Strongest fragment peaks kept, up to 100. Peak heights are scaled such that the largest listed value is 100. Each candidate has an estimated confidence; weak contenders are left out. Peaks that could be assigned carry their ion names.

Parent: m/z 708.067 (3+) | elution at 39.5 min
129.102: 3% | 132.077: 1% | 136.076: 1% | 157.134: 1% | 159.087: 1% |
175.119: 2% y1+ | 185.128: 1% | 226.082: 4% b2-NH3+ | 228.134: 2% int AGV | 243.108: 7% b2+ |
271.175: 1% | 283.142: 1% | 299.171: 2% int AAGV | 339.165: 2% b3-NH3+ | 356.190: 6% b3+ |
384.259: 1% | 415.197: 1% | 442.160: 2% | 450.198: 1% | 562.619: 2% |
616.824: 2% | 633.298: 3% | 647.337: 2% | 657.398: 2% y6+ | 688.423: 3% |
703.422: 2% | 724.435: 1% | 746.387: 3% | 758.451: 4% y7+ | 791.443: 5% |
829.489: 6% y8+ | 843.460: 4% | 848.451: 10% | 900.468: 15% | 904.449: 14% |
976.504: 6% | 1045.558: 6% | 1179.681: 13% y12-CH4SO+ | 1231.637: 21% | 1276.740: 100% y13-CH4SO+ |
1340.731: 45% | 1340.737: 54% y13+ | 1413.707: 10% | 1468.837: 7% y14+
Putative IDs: {"NQLAAGVKPPGM[+15.9949]IATGINVVR": "high"}
Calculated monoisotopic mass: 2121.1728 Da
Matched intensity: 55%
From protein: Mitochondrial substrate carrier protein (CHLRE_15g641200v5, A8JHJ5)

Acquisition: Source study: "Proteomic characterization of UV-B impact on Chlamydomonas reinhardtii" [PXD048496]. Sample: Chlamydomonas reinhardtii. Recorded for this sample: material: cells, membrane-enriched pellet; treatment: control (UV-B blocked); time: 16 h; medium: High Salt Medium. The sample was digested using trypsin. Instrument of acquisition: Q Exactive HF.